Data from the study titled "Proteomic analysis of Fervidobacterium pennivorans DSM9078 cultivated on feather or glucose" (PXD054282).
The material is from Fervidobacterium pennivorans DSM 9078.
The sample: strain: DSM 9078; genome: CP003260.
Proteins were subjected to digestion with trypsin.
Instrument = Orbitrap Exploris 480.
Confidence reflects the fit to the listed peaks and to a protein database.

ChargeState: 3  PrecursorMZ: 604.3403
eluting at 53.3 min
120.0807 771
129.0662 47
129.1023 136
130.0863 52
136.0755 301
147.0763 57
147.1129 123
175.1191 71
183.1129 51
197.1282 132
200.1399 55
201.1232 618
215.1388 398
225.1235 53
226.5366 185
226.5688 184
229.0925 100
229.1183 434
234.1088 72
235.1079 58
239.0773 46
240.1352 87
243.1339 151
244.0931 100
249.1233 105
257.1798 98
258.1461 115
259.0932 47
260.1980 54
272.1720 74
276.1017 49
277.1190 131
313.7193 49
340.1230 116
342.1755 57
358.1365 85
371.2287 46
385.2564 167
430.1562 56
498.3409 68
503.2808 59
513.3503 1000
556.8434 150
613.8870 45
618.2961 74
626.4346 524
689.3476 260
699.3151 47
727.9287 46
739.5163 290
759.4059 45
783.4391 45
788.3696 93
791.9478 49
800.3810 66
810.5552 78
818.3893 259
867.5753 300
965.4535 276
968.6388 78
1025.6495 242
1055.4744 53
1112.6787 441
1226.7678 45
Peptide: VEENNLSGTGAILPIRK - 0.99
Mods: none
Monoisotopic mass: 1809.9949 Da
Mass error: +2.3 ppm
Intensity explained: 54%
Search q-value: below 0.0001
Source protein: Uncharacterized protein (Ferpe_1141, H9UCJ9)
Location: 20-36
Order not shown by the fragments: V1-E2, E3-L6, G8-T9, P14-R16
Assignments: 147.1129 y1; 513.3503 y4; 257.1798 y4 2+; 626.4346 y5; 313.7193 y5 2+; 739.5163 y6; 810.5552 y7; 867.5753 y8; 1025.6495 y10; 1112.6787 y11; 556.8434 y11 2+; 791.9478 y15 2+; 229.1183 b2; 129.1023 y1-H2O; 130.0863 y1-NH3; 200.1399 y3-NH3 2+; 783.4391 y15-NH3 2+; 201.1232 a2; 129.0662 internal GA; 229.0925 internal NN; 240.1352 internal LSG-H2O; 244.0931 internal EN; 258.1461 internal LSG; 259.0932 internal EE; 340.1230 internal ENN-H2O; 342.1755 internal NNL; 358.1365 internal ENN